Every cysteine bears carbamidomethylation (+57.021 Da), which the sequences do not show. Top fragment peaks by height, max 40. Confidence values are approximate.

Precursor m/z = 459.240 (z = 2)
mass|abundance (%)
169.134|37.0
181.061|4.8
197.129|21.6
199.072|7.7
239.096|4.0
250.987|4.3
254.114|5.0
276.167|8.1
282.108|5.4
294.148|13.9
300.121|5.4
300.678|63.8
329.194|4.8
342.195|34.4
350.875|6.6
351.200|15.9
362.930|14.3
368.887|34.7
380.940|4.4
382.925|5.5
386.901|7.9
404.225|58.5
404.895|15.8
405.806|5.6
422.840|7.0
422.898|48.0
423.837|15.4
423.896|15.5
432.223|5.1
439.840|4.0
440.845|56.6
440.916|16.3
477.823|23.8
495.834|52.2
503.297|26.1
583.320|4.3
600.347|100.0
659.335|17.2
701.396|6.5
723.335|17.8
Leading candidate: ESTPVQTR
P(correct): 99%
Alternatives: none found
Matched intensity: 48%
Cleavages seen: 5 of 7
Protein match: Jupiter microtubule associated homolog 2 (JPT2, Q9H910)
Residues: 74-81
Taxon: Homo sapiens
Labelled peaks:
ion	m/z
y2	276.167
y3	404.225
y4	503.297
y5	600.347
y5++	300.678
y6	701.396
y6++	351.200
y5-NH3	583.320
y6-H2O++	342.195
b2-H2O	199.072
b3-H2O	300.121
int. PV-CO	169.134
int. PV	197.129

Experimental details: The sample is from Homo sapiens. Precursor fragmentation: HCD.